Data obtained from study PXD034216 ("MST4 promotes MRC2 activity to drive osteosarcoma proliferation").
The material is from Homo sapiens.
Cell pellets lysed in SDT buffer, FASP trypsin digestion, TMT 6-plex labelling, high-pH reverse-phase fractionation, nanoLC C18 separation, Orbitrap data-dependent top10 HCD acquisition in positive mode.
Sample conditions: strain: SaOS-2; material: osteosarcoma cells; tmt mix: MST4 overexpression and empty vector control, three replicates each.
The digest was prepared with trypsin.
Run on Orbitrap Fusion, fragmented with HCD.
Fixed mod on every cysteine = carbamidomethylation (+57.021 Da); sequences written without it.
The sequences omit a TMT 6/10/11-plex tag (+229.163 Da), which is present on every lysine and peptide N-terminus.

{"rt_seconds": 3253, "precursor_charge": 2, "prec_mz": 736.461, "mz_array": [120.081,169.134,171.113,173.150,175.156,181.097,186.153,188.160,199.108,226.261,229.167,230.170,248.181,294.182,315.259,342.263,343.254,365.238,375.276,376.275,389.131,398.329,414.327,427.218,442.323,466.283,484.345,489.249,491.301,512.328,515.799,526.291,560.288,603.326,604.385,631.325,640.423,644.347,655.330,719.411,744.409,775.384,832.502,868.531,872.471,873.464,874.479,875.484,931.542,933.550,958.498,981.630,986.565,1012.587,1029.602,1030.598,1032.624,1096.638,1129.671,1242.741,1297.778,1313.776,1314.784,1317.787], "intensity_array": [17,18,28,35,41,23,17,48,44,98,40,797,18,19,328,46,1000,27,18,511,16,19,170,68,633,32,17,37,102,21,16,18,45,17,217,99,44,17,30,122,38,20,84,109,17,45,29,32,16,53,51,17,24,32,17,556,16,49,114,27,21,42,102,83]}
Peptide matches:
1) LVPTLDLDK - confident, 99%
Modifications: only the fixed ones
Molecular formula: C62[13C]8H120N12[15N]2O19
Calculated monoisotopic mass: 1470.9063 Da
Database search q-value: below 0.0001
Protein: Ubiquitin-like modifier-activating enzyme ATG7 (ATG7, O95352)
Protein positions: 344-352
Protein's organism: Homo sapiens
Measured neutral mass: 1470.907 Da
Order taken from the database: none
Assigned peaks:
* 171.113 = internal PT-CO
* 181.097 = internal PT-H2O
* 199.108 = internal PT
* 230.170 = tag ion
* 315.259 = a1
* 343.254 = b1
* 376.275 = y1
* 414.327 = a2
* 427.218 = internal PTLD
* 442.323 = b2
* 491.301 = y2
* 515.799 = y7++
* 604.385 = y3
* 640.423 = b4
* 655.330 = internal PTLDLD
* 719.411 = y4
* 832.502 = y5
* 868.531 = b6
* 933.550 = y6
* 981.630 = b7
* 1012.587 = y7-H2O
* 1030.598 = y7
* 1096.638 = b8
* 1129.671 = y8